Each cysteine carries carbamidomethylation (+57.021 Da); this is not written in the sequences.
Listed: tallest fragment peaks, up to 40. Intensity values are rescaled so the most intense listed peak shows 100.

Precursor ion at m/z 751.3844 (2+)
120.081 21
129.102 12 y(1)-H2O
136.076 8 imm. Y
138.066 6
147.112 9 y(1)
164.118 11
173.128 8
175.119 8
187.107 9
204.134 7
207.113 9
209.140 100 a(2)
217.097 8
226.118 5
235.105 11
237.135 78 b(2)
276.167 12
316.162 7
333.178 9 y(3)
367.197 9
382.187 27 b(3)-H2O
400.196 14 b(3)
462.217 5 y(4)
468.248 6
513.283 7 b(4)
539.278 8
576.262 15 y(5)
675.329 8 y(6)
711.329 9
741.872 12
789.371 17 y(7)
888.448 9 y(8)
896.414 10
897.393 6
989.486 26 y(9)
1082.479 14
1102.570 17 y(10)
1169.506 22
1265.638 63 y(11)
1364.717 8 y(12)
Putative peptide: HVYITVNVNEGEK
ID confidence: firm, 98%
Modifications: none | Formula: C66H104N18O22 | Theoretical neutral mass: 1500.7573 Da | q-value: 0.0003

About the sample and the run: Proteins were proteolysed with trypsin. Recorded with HCD fragmentation (instrument: Q Exactive Plus).